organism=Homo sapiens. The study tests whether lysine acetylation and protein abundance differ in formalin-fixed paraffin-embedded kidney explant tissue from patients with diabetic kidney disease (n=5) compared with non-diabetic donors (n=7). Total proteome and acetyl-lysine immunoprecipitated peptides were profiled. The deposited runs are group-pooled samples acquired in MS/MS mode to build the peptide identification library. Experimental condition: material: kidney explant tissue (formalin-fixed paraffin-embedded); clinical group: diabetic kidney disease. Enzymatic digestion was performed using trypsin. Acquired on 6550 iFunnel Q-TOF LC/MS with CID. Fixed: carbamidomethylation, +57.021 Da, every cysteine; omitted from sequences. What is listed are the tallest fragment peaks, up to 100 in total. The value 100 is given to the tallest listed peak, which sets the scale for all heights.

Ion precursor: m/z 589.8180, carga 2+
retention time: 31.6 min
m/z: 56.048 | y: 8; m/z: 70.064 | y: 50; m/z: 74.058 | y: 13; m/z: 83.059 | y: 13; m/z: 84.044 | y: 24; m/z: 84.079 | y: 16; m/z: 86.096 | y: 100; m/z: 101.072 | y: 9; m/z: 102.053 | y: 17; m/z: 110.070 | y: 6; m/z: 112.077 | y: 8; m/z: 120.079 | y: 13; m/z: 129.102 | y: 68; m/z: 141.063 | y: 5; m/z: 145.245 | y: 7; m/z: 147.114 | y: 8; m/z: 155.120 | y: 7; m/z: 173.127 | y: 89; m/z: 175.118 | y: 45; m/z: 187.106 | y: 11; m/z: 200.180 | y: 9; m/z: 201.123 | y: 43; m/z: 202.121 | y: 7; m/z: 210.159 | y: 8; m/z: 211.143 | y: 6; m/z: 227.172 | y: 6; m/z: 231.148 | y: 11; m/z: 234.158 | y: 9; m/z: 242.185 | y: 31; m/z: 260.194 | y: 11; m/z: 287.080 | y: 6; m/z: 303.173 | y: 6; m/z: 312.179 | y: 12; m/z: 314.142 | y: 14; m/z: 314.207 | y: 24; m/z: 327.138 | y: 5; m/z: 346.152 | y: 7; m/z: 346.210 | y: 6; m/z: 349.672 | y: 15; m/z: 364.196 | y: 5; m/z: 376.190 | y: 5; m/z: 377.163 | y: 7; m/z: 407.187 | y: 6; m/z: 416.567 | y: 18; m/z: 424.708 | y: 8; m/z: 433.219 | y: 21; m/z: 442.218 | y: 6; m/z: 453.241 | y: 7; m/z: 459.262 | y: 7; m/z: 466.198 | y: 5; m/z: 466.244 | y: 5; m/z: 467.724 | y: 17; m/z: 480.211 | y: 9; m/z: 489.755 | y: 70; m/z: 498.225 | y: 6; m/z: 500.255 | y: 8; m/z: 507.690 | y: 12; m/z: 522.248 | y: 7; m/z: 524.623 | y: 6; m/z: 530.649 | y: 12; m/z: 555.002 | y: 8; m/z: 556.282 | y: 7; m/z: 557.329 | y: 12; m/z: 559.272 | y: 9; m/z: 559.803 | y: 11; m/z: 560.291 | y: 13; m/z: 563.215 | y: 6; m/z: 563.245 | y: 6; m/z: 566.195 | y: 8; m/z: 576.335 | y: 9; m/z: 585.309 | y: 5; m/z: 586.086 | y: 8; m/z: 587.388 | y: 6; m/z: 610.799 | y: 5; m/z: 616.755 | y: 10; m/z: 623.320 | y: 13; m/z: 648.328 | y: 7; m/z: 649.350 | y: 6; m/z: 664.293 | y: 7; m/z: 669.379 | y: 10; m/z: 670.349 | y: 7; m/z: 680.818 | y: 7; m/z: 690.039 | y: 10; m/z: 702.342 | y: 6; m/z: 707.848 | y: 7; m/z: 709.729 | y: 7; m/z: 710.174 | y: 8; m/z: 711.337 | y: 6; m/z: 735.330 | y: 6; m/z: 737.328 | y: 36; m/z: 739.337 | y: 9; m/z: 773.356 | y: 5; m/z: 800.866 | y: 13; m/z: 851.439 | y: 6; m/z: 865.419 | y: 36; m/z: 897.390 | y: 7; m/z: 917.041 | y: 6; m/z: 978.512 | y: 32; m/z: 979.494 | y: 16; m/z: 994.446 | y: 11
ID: SIIKDYFHR
Probability correct: 99%
PTMs: none
Molecular formula: C55H83N15O14
Explained intensity: 39%
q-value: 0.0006
From protein: Glycine amidinotransferase, mitochondrial (GATM, P50440)
Observed mass: 1177.621 Da
Ion assignments: 175.118 [y1+], 312.179 [y2+], 737.328 [y5+], 865.419 [y6+], 433.219 [y6++], 978.512 [y7+], 489.755 [y7++], 201.123 [b2+], 314.207 [b3+], 557.329 [b5+], 442.218 [y3-NH3+], 424.708 [y6-NH3++], 173.127 [a2+], 86.096 [L/I immonium], 110.070 [H immonium], 120.079 [F immonium]